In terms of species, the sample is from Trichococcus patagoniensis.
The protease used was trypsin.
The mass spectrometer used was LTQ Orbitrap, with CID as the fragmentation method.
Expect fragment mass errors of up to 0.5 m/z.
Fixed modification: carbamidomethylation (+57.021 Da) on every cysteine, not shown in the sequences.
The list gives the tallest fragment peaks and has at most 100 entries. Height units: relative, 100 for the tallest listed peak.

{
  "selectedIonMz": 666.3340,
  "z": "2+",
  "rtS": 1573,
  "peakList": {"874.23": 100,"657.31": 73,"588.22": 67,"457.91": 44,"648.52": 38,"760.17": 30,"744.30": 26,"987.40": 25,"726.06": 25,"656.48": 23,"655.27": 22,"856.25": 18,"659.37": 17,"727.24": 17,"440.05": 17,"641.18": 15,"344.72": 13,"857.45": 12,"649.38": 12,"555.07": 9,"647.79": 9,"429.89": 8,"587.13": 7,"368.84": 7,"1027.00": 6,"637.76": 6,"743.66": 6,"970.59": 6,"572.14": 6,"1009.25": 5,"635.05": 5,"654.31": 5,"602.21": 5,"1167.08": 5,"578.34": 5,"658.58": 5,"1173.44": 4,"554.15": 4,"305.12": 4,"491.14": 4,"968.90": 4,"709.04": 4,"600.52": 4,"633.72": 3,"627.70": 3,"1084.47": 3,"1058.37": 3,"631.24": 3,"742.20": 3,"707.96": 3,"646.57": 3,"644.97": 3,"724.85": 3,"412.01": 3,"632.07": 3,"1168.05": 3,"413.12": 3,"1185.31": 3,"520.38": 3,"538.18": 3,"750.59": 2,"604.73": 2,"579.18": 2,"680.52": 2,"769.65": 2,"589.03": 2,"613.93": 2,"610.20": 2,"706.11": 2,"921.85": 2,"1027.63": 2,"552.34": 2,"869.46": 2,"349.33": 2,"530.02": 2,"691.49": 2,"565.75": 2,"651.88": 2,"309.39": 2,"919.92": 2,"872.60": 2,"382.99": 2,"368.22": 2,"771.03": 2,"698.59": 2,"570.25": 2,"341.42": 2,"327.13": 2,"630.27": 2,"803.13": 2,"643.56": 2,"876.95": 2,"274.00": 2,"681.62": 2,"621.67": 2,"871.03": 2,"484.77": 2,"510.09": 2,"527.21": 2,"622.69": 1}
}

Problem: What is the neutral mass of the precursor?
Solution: The value is 1330.653 Da, the product of (m/z − 1.00728) and 2.

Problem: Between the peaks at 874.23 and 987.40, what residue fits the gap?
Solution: It works out to 113.17, which fits leucine or isoleucine (L/I) (residue mass 113.08).

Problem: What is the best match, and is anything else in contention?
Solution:
  GTDAINTAPWGTK 0.99

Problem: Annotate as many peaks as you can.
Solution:
- y3 +GTK, 305.12
- y4 +W, 491.14
- y5 +P, 588.22
- y6 +A, 659.37
- y7 +T, 760.17
- y8 +N, 874.23
- y9 +I, 987.40
- y10 +A, 1058.37
- y11 +D, 1173.44
- b4, 344.72
- b5 +I, 457.91
- b6 +N, 572.14
- b8 +TA, 744.30
- b11 +PWG, 1084.47
- b12 +T, 1185.31
- y6-H2O, 641.18
- y7-H2O, 742.20
- y8-H2O, 856.25
- b5-H2O, 440.05
- b6-H2O, 554.15
- b6-NH3, 555.07
- b7-H2O, 655.27
- b8-H2O, 726.06
- b10-H2O, 1009.25
- a5, 429.89
- precursor-H2O++, 657.31
- y5 iso1, 589.03
- y8-H2O iso1, 857.45